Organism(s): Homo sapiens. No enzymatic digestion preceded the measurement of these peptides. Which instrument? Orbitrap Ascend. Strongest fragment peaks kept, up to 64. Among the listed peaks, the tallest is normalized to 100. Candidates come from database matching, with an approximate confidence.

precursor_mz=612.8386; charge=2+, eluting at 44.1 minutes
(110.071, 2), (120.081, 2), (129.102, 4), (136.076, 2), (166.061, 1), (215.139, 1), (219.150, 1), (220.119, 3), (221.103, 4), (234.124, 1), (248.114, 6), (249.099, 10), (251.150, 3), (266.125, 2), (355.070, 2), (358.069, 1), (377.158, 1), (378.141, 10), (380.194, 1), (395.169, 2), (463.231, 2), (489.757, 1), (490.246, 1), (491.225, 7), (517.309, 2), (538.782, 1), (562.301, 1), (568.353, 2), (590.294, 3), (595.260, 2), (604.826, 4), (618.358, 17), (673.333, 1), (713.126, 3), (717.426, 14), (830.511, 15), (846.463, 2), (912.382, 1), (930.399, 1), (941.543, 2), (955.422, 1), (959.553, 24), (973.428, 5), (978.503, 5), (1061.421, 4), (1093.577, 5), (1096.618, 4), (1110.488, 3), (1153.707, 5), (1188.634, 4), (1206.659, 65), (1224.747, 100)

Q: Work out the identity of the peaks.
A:
517.31	y4+
618.36	y5+
717.43	y6+
830.51	y7+
959.55	y8+
1096.62	y9+
266.13	b2+
395.17	b3+
1093.58	b9+
941.54	y8-H2O+
248.11	b2-H2O+
249.10	b2-NH3+
377.16	b3-H2O+
378.14	b3-NH3+
490.25	b4-H2O+
491.23	b4-NH3+
590.29	b5-NH3+
538.78	b9-NH3++
110.07	imm. H

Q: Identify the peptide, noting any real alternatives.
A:
1. QHELVTTQRL, 0.99
Probably mixed in: IHEGENSYKF [z=2] - b2+ 251.15, b3+ 380.19, b8+ 930.40, y8+ 973.43, y9+ 1110.49